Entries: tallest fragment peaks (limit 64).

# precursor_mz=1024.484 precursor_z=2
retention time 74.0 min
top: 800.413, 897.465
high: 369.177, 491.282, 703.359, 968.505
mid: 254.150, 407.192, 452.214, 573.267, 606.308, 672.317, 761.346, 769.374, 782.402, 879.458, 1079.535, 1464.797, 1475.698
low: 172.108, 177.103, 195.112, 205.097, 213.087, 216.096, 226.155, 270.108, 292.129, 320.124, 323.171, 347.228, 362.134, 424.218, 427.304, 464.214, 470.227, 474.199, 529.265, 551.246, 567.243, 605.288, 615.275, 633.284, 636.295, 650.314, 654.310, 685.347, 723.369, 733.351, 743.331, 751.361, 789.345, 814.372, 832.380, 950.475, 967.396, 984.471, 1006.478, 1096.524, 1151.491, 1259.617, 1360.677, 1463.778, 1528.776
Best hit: GFDPGVDTYQAPPPDGSSLK
Certainty: 99%
Explained intensity: 79%
Bond coverage: 13 of 19
Source protein: aconitate hydratase (g.37025, A0A1B6G2I2)
Precursor neutral mass: 2046.953 Da
Residues the ladder does not order: G1-F2, P4-G5, Y9-Q10, G16-S17, S18-K20
Peak annotations: y3 347.23, y5 491.28, y6 606.31, y7 703.36, y8 800.41, y9 897.47, y10 968.51, y12 1259.62, y13 1360.68, y14 1475.70, b2 205.10, b3 320.12, b5 474.20, b6 573.27, b8 789.35, b11 1151.49, y7-H2O 685.35, y8-H2O 782.40, y9-H2O 879.46, y11-NH3 1079.54, a2 177.10, a3 292.13, a8 761.35, int PP 195.11, int DP 213.09, int PGV 254.15, int DPG 270.11, int DPGV 369.18, int PPPD 407.19, int TYQA 464.21, int PGVDT 470.23, int PPPDGS 551.25, int PGVDTY 633.28

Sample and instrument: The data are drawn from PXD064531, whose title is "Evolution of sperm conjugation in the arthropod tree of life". The protein sample was treated with trypsin for digestion. Spectra were acquired on Orbitrap Fusion Lumos.